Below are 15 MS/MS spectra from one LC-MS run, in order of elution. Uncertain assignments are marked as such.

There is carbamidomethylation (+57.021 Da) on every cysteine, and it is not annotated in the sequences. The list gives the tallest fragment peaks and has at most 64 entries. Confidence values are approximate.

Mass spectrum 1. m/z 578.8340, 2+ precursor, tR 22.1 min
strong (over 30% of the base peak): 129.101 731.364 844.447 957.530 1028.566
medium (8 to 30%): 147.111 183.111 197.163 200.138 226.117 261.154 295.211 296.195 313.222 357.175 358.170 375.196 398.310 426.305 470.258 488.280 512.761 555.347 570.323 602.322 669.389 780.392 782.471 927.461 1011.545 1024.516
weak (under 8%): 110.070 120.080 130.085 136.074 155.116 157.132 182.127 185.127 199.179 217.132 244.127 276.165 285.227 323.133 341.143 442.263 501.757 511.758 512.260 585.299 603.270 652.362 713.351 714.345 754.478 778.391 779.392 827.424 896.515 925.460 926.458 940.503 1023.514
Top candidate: KAIIENINNK (confidence 0.99)
Modified residues: none | Molecular formula: C50H89N15O16 | Calculated monoisotopic mass: 1155.6612 Da | Matched intensity: 78% | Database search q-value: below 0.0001 | From protein: Candidate beta-glucosidase Glycoside hydrolase family 3 (Fjoh_3392, A5FEF5)
Explained peaks:
129.10: y1-H2O
130.09: y1-NH3
147.11: y1
157.13: int(AI-CO)
182.13: b2-H2O
183.11: b2-NH3
185.13: int(AI)
200.14: b2
244.13: y2-NH3
261.15: y2
285.23: a3
295.21: b3-H2O
296.20: b3-NH3
313.22: b3
357.18: int(IEN)
358.17: y3-NH3
375.20: y3
398.31: a4
426.31: b4
470.26: y8-H2O(2+)
488.28: y4
555.35: b5
570.32: prec-NH3(2+)
585.30: y5-NH3
602.32: y5
652.36: b6-NH3
669.39: b6
713.35: y6-H2O
731.36: y6
754.48: a7
782.47: b7
827.42: y7-NH3
844.45: y7
896.52: b8
940.50: y8-NH3
957.53: y8
1011.55: y9-NH3
1028.57: y9

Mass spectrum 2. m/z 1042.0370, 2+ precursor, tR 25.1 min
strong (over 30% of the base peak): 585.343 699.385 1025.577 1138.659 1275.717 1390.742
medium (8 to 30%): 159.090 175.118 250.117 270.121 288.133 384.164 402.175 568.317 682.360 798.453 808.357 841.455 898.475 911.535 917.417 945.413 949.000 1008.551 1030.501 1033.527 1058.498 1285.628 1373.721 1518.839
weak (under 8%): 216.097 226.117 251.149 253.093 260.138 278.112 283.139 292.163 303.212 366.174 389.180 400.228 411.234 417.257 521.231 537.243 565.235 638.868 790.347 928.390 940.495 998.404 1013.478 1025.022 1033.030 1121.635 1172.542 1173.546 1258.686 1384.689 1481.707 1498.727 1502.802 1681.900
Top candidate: WTNYKDHINLVNPANKR (confidence 0.99)
Modified residues: none | Molecular formula: C93H143N29O26 | Calculated monoisotopic mass: 2082.0759 Da | Matched intensity: 95% | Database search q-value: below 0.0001 | From protein: succinate dehydrogenase (Fjoh_0676, A5FM52)
Explained peaks:
159.09: immonium W
175.12: y1
216.10: int(TN)
250.12: int(NY-CO)
251.15: int(HI)
253.09: int(DH)
260.14: a2
270.12: b2-H2O
278.11: int(NY)
283.14: int(NPA)
288.13: b2
292.16: int(YK)
303.21: y2
366.17: int(DHI)
384.16: b3-H2O
400.23: y3-NH3
402.18: b3
411.23: int(PANK)
417.26: y3
521.23: int(NYKD)
537.24: a4
565.24: b4
568.32: y5-NH3
585.34: y5
682.36: y6-NH3
699.39: y6
790.35: b6-H2O
798.45: y7
808.36: b6
841.46: y14(2+)
898.48: y15(2+)
911.54: y8
917.42: a7
928.39: b7-NH3
945.41: b7
949.00: y16(2+)
1008.55: y9-NH3
1025.58: y9
1030.50: a8
1033.03: prec-H2O(2+)
1033.53: prec-NH3(2+)
1058.50: b8
1121.64: y10-NH3
1138.66: y10
1172.54: b9
1173.55: b9 isotope
1258.69: y11-NH3
1275.72: y11
1285.63: b10
1373.72: y12-NH3
1384.69: b11
1390.74: y12
1481.71: b12-NH3
1498.73: b12
1518.84: y13
1681.90: y14

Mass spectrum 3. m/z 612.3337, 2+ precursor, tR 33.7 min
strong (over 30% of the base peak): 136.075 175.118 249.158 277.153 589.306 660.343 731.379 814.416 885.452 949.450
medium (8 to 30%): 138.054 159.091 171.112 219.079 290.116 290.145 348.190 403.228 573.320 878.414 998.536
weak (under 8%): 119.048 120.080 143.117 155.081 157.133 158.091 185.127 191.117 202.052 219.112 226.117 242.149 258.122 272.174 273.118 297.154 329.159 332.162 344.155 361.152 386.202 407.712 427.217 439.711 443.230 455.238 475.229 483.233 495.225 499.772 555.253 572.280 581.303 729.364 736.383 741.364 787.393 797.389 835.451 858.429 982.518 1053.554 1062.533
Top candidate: VAAFVYPSIEK (confidence 0.99)
Modified residues: none | Molecular formula: C59H90N12O16 | Calculated monoisotopic mass: 1222.6598 Da | Matched intensity: 16% | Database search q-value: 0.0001 | From protein: Colicin V production protein (Fjoh_0771, A5FLW4)
Explained peaks:
120.08: immonium F
136.08: immonium Y
143.12: a2
171.11: b2
242.15: b3
573.32: y5
736.38: y6
835.45: y7
982.52: y8
1053.55: y9
Likely also present: YLAM(ox)AAWLDR/2 at m/z 613.30, with y1 175.12, b2 277.15, y2 290.15, b3 348.19, y3 403.23, b4 495.23, y4 589.31, y5 660.34, y6 731.38, y7 878.41, y8 949.45, y9 1062.53

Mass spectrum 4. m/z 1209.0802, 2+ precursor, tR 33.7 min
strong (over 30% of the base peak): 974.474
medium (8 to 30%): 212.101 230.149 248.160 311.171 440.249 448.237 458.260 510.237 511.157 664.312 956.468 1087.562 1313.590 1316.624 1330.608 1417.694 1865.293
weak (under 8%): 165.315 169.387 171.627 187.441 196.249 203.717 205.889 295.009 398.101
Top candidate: DTKLGNEELTNDIPNVSEEATK (confidence 0.90)
Modified residues: none | Molecular formula: C100H165N27O42 | Calculated monoisotopic mass: 2416.1605 Da | Matched intensity: 73% | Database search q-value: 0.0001 | From protein: DNA-directed RNA polymerase subunit beta (rpoB, A5FIJ3)
Explained peaks:
212.10: int(PN)
230.15: y2-H2O
248.16: y2
311.17: int(PNV)
440.25: b4-H2O
448.24: y4
458.26: b4
664.31: y6
956.47: y9-H2O
974.47: y9
1087.56: y10
1313.59: b12-NH3
1316.62: y12
1330.61: b12

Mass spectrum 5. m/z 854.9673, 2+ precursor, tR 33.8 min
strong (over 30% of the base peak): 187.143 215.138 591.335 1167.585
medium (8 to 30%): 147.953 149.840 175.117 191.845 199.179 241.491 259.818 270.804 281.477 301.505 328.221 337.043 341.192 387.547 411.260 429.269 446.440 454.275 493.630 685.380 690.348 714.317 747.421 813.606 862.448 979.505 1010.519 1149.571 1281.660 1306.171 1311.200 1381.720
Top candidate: TILTLGTFDGVHIGHK (confidence 0.99)
Modified residues: none | Molecular formula: C78H125N21O22 | Calculated monoisotopic mass: 1707.9308 Da | Matched intensity: 60% | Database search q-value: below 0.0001 | From protein: Riboflavin biosynthesis protein (Fjoh_0799, A5FLS9)
Explained peaks:
187.14: a2
215.14: b2
328.22: b3
341.19: y3
411.26: b4-H2O
429.27: b4
454.28: y4
591.34: y5
747.42: y7
862.45: y8
1149.57: y11-H2O
1167.59: y11
1381.72: y13

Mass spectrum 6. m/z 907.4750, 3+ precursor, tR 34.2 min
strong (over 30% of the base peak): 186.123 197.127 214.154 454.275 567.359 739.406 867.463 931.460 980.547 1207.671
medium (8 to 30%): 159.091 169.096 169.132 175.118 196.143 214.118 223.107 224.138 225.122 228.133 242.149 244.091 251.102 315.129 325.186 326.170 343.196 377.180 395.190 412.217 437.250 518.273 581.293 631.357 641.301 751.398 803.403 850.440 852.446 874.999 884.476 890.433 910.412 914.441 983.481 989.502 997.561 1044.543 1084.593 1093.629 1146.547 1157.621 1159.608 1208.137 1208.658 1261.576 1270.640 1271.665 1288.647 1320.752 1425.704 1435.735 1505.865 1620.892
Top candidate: QITSYSIDKDGKLNLIQGDIPVM(ox)R (confidence 0.90)
Modified residues: oxidation on M23 | Molecular formula: C118H198N32O39S | Calculated monoisotopic mass: 2719.4215 Da | Matched intensity: 59% | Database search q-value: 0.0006 | From protein: DUF306 domain-containing protein (Fjoh_0275, A5FNB6)
Explained peaks:
175.12: y1
214.15: a2
224.14: b2-H2O
225.12: b2-NH3
242.15: b2
325.19: b3-H2O
326.17: b3-NH3
343.20: b3
412.22: b4-H2O
454.28: y4-CH4SO
518.27: y4
567.36: y5-CH4SO
631.36: y5
739.41: y7-CH4SO
803.40: y7
867.46: y8-CH4SO
914.44: y8-NH3
931.46: y8
980.55: y9-CH4SO
1044.54: y9
1093.63: y10-CH4SO
1157.62: y10
1207.67: y11-CH4SO
1271.67: y11
1320.75: y12-CH4SO
1505.87: y14-CH4SO
1620.89: y15-CH4SO

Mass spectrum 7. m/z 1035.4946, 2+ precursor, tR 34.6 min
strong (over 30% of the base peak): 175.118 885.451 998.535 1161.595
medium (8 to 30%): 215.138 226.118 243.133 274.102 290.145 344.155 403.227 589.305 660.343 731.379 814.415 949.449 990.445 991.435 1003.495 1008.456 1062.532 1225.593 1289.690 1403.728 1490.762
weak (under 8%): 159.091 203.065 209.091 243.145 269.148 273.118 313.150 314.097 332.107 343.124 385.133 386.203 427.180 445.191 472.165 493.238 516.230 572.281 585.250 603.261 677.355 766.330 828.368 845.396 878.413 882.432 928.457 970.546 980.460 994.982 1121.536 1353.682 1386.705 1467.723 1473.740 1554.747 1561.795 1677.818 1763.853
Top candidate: LESDASNKYLAM(ox)AAWLDR (confidence 0.99)
Modified residues: oxidation on M12 | Molecular formula: C90H140N24O30S | Calculated monoisotopic mass: 2068.9888 Da | Matched intensity: 90% | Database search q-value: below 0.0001 | From protein: Ferritin (Fjoh_0690, A5FM49)
Explained peaks:
159.09: immonium W
175.12: y1
203.07: int(SD)
215.14: a2
243.13: b2
243.15: int(NK)
273.12: y2-NH3
274.10: int(SDA)
290.15: y2
314.10: int(ESD-H2O)
332.11: int(ESD)
386.20: y3-NH3
403.23: y3
427.18: b4-H2O
445.19: b4
493.24: int(SNKY)
516.23: b5
572.28: y4-NH3
585.25: b6-H2O
589.31: y4
603.26: b6
660.34: y5
677.36: y11(2+)
731.38: y6
814.42: y7-CH4SO
828.37: b8-NH3
845.40: b8
878.41: y7
885.45: y8-CH4SO
949.45: y8
980.46: a9
990.45: b9-H2O
991.44: b9-NH3
998.54: y9-CH4SO
1003.50: prec-CH4SO(2+)
1008.46: b9
1062.53: y9
1121.54: b10
1161.60: y10-CH4SO
1225.59: y10
1289.69: y11-CH4SO
1353.68: y11
1403.73: y12-CH4SO
1467.72: y12
1490.76: y13-CH4SO
1554.75: y13
1561.80: y14-CH4SO
1763.85: y16-CH4SO

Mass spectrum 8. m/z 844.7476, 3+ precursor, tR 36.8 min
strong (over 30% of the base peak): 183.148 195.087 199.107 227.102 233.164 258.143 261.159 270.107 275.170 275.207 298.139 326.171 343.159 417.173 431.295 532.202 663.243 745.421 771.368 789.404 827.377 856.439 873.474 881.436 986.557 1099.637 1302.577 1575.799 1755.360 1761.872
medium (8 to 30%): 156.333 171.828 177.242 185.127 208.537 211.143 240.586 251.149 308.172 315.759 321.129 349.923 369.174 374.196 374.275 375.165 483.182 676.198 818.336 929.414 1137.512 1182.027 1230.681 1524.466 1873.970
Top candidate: MKDAPEVPGDFDMILQNAEGVKK (confidence 0.90)
Modified residues: none | Molecular formula: C110H178N28O36S2 | Calculated monoisotopic mass: 2531.2400 Da | Matched intensity: 46% | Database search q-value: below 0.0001 | From protein: Oxidoreductase domain protein (Fjoh_3447, A5FEA6)
Explained peaks:
270.11: int(PGD)
275.21: y2
298.14: int(APE)
326.17: int(PEV)
369.17: int(VPGD)
374.28: y3
375.17: b3
417.17: int(PGDF)
431.30: y4
532.20: int(PGDFD)
663.24: int(PGDFDM)
745.42: y7
771.37: b7
856.44: y8-NH3
873.47: y8
881.44: y16(2+)
986.56: y9
1099.64: y10
1230.68: y11
1761.87: y16

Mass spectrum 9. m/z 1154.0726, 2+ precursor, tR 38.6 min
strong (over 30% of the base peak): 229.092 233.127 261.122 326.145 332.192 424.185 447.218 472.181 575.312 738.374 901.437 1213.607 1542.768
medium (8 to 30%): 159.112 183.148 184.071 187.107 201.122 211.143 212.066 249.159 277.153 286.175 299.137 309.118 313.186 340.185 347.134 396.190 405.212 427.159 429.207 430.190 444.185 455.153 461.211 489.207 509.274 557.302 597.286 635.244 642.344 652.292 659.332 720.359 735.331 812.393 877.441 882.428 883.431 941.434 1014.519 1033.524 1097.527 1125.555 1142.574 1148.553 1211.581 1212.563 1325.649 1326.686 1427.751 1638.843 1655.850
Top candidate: SVVTPLEEQINGVENM(ox)QYIK (confidence 0.90)
Modified residues: oxidation on M16 | Molecular formula: C100H163N25O35S | Calculated monoisotopic mass: 2306.1464 Da | Matched intensity: 10% | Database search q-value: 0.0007 | From protein: Transporter, hydrophobe/amphiphile efflux-1 (HAE1) family (Fjoh_3227, A5FEW6)
Explained peaks:
159.11: a2
187.11: b2
286.18: b3
597.29: y10-H2O(2+)
812.39: y6
877.44: y7-CH4SO
941.43: y7
1033.52: y9-CH4SO
1097.53: y9

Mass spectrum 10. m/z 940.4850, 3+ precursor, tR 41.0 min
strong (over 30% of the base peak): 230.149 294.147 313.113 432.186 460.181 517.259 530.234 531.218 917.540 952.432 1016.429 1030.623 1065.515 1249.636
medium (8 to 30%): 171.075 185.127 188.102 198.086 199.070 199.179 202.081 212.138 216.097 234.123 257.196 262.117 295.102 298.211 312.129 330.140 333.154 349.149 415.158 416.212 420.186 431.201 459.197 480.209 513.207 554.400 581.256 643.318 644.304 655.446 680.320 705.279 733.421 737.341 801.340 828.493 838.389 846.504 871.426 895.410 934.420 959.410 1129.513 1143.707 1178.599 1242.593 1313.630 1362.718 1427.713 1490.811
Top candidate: QSNFAILDFTKKIALIGGTGYTGEM(ox)K (confidence 0.90)
Modified residues: oxidation on M25 | Molecular formula: C127H203N31O39S | Calculated monoisotopic mass: 2818.4575 Da | Matched intensity: 77% | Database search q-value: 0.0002 | From protein: Phosphoenolpyruvate carboxykinase (ATP) (pckA, A5FK68)
Explained peaks:
185.13: int(AI)
188.10: a2
198.09: b2-H2O
199.07: b2-NH3
202.08: int(SN)
216.10: b2
230.15: y2-CH4SO
234.12: int(NF-CO)
257.20: int(KK)
262.12: int(NF)
294.15: y2
298.21: int(AIL)
312.13: b3-H2O
313.11: b3-NH3
330.14: b3
333.15: int(NFA)
349.15: int(SNF)
416.21: y4-CH4SO
420.19: int(SNFA)
459.20: b4-H2O
460.18: b4-NH3
480.21: y4
517.26: y5-CH4SO
530.23: b5-H2O
531.22: b5-NH3
581.26: y5
643.32: b6-H2O
644.30: b6-NH3
680.32: y6-CH4SO
737.34: y7-CH4SO
801.34: y7
838.39: y8-CH4SO
871.43: b8-H2O
895.41: y9-CH4SO
952.43: y10-CH4SO
959.41: y9
1016.43: y10
1065.52: y11-CH4SO
1129.51: y11
1178.60: y12-CH4SO
1242.59: y12
1249.64: y13-CH4SO
1313.63: y13
1362.72: y14-CH4SO
1490.81: y15-CH4SO

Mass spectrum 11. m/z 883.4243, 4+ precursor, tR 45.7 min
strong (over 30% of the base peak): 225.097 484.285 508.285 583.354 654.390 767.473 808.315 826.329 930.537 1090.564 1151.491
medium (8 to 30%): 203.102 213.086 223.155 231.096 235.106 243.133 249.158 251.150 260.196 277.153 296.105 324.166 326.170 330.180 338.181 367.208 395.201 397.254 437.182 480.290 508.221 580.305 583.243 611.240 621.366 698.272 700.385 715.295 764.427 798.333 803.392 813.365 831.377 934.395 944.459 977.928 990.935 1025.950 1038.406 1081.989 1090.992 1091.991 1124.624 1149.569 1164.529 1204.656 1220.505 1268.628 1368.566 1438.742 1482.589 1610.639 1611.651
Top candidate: TEENHSQPDLSEDQKELLSFLCYLAVSHIK (confidence 0.99)
Modified residues: only the fixed ones | Molecular formula: C154H240N40O53S | Calculated monoisotopic mass: 3529.7035 Da | Matched intensity: 77% | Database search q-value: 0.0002 | From protein: Uncharacterized protein (Fjoh_4154, A5FCA6)
Explained peaks:
203.10: a2
213.09: b2-H2O
223.16: int(HI-CO)
225.10: int(HS)
231.10: b2
235.11: int(SF)
243.13: int(EL)
249.16: int(YL-CO)
251.15: int(HI)
260.20: y2
277.15: int(YL)
324.17: int(VSH)
326.17: int(PDL)
338.18: int(SHI)
395.20: int(AVSH)
397.25: y3
437.18: int(LCY)
484.29: y4
508.22: int(SFLC)
583.24: a5
583.35: y5
611.24: b5
654.39: y6
698.27: b6
767.47: y7
798.33: a7
808.32: b7-H2O
826.33: b7
930.54: y8
934.40: b16(2+)
990.94: b17(2+)
1038.41: b9
1081.99: b19-H2O(2+)
1090.56: y9
1090.99: b19(2+)
1151.49: b10
1164.53: b20(2+)
1220.51: b11-H2O
1482.59: b13
1610.64: b14
1611.65: b14 isotope

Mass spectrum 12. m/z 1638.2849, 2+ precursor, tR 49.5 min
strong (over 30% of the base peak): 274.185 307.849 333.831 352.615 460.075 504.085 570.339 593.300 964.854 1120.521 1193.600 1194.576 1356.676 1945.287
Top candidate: KVGYDNNTLDWGTAEALAYGSLLTEGFDVR (confidence 0.60)
Explained peaks:
274.19: y2
593.30: y5
1120.52: b10
1193.60: y11
1356.68: y12

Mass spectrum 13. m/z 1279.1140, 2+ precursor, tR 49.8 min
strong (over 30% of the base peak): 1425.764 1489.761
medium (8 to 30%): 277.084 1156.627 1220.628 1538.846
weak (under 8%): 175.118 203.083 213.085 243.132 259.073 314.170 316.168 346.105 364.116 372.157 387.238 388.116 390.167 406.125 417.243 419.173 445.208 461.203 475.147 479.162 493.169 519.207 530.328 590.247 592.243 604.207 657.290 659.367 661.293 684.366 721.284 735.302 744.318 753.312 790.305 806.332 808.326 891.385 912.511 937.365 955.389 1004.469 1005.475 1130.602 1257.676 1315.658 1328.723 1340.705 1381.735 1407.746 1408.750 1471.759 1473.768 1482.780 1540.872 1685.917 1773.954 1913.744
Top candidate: MALEM(ox)ESFIPATPFGIM(ox)ELLER (confidence 0.99)
Modified residues: oxidation on M5 and oxidation on M17 | Molecular formula: C114H181N25O35S3 | Calculated monoisotopic mass: 2556.2314 Da | Matched intensity: 74% | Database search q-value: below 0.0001 | From protein: Bifunctional protein FolD (folD, A5FNE3)
Explained peaks:
175.12: y1
203.08: b2
314.17: int(ALE)
316.17: b3
346.11: int(M(ox)ES-H2O)
364.12: int(M(ox)ES)
372.16: int(LEM(ox)-H2O)
388.12: int(EM(ox)E-H2O)
390.17: int(LEM(ox))
406.13: int(EM(ox)E)
417.24: y3
445.21: b4
461.20: int(ALEM(ox))
519.21: int(LEM(ox)E)
530.33: y4
592.24: b5
657.29: b6-CH4SO
659.37: y5
721.28: b6
744.32: b7-CH4SO
790.31: b7-H2O
891.39: b8-CH4SO
912.51: y8-CH4SO
937.37: b8-H2O
955.39: b8
1004.47: b9-CH4SO
1005.48: b9-CH4SO isotope
1156.63: y10-CH4SO
1220.63: y10
1257.68: y11-CH4SO
1425.76: y13-CH4SO
1471.76: y13-H2O
1489.76: y13
1538.85: y14-CH4SO
1685.92: y15-CH4SO

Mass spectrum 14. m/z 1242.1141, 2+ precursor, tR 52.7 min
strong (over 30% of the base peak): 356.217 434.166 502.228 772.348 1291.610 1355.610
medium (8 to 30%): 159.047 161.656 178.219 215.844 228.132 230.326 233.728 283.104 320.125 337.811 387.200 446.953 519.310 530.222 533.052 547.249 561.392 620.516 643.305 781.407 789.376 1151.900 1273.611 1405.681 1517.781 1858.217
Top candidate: NGFDLIEILLPSNM(ox)EFDATTVK (confidence 0.90)
Modified residues: oxidation on M14 | Molecular formula: C111H175N25O37S | Calculated monoisotopic mass: 2482.2301 Da | Matched intensity: 57% | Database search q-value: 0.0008 | From protein: Xylose isomerase domain protein TIM barrel (Fjoh_4045, A5FCK9)
Explained peaks:
320.13: int(GFD)
356.22: int(LIE)
434.17: b4
519.31: y5
530.22: b5-NH3
547.25: b5
643.31: b6-NH3
772.35: b7-NH3
781.41: y7
789.38: b7
1291.61: y12-CH4SO
1355.61: y12
1517.78: y14-CH4SO

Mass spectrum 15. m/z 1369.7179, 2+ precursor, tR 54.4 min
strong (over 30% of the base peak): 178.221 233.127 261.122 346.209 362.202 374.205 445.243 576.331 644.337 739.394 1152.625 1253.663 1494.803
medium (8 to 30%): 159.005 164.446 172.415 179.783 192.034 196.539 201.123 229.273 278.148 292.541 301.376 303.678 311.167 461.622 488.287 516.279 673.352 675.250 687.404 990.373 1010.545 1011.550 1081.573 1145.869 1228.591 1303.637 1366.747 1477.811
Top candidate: DLLPYIAAQCVGAITAAGTLYTIASGK (confidence 0.90)
Modified residues: only the fixed ones | Molecular formula: C123H200N30O38S | Calculated monoisotopic mass: 2737.4361 Da | Matched intensity: 45% | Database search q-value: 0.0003 | From protein: MIP family channel protein (Fjoh_2364, A5FHD1)
Explained peaks:
201.12: a2
362.20: y4
374.21: int(LPY)
445.24: int(PYIA)
516.28: int(PYIAA)
576.33: y6
644.34: int(PYIAAQ)
739.39: y7
1010.55: y10
1011.55: y10 isotope
1081.57: y11
1152.63: y12
1253.66: y13
1366.75: y14
1494.80: y16

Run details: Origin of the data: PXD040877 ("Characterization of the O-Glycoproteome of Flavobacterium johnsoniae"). Sample organism: Flavobacterium johnsoniae UW101. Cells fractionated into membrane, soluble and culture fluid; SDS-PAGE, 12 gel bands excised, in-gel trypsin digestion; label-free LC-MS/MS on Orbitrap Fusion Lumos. Sample details: strain: UW101; material: soluble fraction; extract: SDS-PAGE gel bands, trypsin digest. enzyme=trypsin. The mass spectrometer used for acquisition was Orbitrap Fusion Lumos.